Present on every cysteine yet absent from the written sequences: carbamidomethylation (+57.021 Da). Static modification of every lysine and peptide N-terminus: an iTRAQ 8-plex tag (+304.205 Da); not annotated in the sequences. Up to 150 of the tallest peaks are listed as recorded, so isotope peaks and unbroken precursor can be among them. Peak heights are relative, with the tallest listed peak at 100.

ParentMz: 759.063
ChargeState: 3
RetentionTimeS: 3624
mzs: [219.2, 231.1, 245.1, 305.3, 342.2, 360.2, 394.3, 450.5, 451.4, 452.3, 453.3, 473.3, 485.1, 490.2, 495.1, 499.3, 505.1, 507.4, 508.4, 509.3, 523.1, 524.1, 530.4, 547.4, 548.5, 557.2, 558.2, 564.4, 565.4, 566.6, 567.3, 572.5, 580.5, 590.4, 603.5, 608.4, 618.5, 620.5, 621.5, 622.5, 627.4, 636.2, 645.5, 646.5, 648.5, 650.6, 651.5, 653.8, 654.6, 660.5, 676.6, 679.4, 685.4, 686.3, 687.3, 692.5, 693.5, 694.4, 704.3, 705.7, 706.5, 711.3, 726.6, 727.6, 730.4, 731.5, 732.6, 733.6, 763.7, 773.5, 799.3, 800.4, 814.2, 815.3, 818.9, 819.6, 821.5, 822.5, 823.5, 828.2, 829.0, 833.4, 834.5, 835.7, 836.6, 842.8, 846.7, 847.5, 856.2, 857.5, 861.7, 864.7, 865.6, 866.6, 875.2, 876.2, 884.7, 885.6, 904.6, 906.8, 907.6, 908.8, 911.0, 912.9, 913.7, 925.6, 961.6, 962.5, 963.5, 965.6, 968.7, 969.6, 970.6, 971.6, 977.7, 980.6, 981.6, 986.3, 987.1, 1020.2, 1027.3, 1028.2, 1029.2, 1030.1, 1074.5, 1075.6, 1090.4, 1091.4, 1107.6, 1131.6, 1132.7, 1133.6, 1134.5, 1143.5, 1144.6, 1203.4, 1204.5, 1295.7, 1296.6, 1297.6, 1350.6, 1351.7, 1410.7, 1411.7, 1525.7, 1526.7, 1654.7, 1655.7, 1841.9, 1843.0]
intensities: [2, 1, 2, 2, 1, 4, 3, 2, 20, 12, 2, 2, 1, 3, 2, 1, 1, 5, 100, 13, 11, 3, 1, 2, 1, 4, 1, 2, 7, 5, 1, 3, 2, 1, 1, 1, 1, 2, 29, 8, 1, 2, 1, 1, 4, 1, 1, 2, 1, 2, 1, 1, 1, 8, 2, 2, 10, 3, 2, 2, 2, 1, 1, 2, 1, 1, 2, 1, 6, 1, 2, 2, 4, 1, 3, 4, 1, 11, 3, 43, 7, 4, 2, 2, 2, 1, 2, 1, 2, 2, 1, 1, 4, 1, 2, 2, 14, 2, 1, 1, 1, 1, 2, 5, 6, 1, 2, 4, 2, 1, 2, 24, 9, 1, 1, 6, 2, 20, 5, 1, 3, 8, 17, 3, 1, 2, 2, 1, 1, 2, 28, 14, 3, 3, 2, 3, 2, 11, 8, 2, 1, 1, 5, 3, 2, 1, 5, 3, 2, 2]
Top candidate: FLQEFYYDDELGK
P(correct): 99%
Modifications: only the fixed ones
Intensity explained: 57%
Cleavages seen: 10 of 12
From protein: DNA replication licensing factor MCM7 (Mcm7, A6KSS8)
Position in protein: 16-28
Residues whose order the peaks leave open: F1-L2, D9-E10
Assignments: 451.4 = y1; 508.4 = y2; 509.3 = y2 iso1; 565.4 = b2; 572.5 = y7^2+; 621.5 = y3; 622.5 = y3 iso1; 648.5 = b7^2+; 693.5 = b3; 694.4 = b3 iso1; 727.6 = y9^2+; 822.5 = b4; 823.5 = b4 iso1; 828.2 = b10^2+; 865.6 = y5; 866.6 = y5 iso1; 884.7 = b11^2+; 969.6 = b5; 970.6 = b5 iso1; 980.6 = y6; 981.6 = y6 iso1; 1132.7 = b6; 1133.6 = b6 iso1; 1143.5 = y7; 1144.6 = y7 iso1; 1295.7 = b7; 1296.6 = b7 iso1; 1410.7 = b8; 1411.7 = b8 iso1; 1654.7 = b10; 1655.7 = b10 iso1

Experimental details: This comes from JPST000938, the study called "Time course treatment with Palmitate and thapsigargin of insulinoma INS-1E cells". Taxonomy: Rattus rattus. The sample: material: INS-1E insulinoma cells; strain: INS-1E. Proteolysis was carried out with trypsin. Fragmentation was carried out by CID, with LTQ Orbitrap Velos as the instrument. MS2 resolution: low (0.5 m/z tolerance).